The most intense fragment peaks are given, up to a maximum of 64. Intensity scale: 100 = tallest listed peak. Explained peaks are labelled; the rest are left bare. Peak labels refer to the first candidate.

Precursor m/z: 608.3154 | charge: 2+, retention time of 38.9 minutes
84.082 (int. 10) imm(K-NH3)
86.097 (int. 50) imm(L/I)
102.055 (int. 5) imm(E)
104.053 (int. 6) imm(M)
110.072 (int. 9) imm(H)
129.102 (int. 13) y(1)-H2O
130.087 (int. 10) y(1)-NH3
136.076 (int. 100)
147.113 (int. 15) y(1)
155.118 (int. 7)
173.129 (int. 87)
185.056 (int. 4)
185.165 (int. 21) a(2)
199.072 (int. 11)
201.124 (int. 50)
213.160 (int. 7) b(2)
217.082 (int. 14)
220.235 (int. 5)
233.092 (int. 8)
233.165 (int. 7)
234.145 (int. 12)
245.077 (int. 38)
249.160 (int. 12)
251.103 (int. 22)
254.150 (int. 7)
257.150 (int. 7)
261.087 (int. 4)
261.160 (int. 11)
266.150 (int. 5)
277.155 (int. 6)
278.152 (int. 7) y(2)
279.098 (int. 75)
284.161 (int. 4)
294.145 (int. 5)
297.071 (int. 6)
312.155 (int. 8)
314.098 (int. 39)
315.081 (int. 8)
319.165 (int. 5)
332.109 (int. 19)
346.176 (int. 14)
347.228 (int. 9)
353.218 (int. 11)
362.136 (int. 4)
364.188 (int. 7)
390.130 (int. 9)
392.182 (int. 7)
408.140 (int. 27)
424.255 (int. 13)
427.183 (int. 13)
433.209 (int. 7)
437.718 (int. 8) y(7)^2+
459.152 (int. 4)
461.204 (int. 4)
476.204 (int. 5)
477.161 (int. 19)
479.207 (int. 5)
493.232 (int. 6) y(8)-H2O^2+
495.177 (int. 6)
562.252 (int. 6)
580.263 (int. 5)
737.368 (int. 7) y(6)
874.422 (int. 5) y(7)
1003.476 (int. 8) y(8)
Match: LVEHNMTLMK
Reliability: 99%
Modified residues: none; Calculated monoisotopic mass: 1214.6152 Da; Intensity explained: 20%; Cleavages seen: 5 of 9; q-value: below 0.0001; From protein: Proline dehydrogenase 1, mitochondrial (slgA, Q04499); Species: Drosophila melanogaster; Neutral mass: 1214.616 Da

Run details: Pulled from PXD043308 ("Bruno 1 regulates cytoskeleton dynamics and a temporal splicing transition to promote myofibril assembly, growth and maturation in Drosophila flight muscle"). The sample was prepared from Drosophila melanogaster. Sample details: material: flight muscle. Digestion protease: trypsin. Precursors were fragmented using HCD; instrument: Q Exactive HF.